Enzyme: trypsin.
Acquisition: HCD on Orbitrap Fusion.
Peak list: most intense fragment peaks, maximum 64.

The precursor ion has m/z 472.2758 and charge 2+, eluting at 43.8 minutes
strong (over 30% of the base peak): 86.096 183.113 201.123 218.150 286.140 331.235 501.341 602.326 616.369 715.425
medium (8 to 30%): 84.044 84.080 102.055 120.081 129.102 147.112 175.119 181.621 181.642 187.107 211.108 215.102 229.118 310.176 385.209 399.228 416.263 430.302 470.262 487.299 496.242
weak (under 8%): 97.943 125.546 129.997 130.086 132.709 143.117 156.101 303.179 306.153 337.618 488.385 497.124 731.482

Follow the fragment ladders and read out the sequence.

From precursor m/z 472.2758 and charge 2+, the neutral mass comes to 942.537 Da.

Starting from water plus a proton (19.018), the y series reads from the C-terminus:
y1 147.112: +128.094 = K
y2 218.150: +71.038 = A
y3 331.235: +113.085 = L/I
y4 430.302: +99.067 = V
y5 501.341: +71.039 = A
y6 616.369: +115.028 = D
y7 715.425: +99.056 = V
Remaining mass between the last y ion and MH+: 228.12 = perhaps D + L/I, or E + V (order unknown)

So far the sequence reads [228.12 Da]VDAVLAK, with masses in place of the unread parts. Leu and Ile weigh the same, so both are written L.

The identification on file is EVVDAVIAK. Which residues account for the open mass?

228.12: EV, 228.111 by calculation
Its calculated mass is 942.539 Da, and the precursor gives 942.537.

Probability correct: 0.99
Fragment ions:
- imm. E-H2O, 84.044
- imm. K-NH3, 84.080
- imm. L/I, 86.096
- a1, 102.055
- y1-H2O, 129.102
- y1-NH3, 130.086
- y1, 147.112
- int. VD-CO, 187.107
- a2, 201.123
- b2-H2O, 211.108
- int. VD, 215.102
- y2, 218.150
- b2, 229.118
- int. VDA, 286.140
- b3-H2O, 310.176
- y3, 331.235
- int. VVDA, 385.209
- y4, 430.302
- b5-H2O, 496.242
- y5, 501.341
- y6, 616.369
- y7, 715.425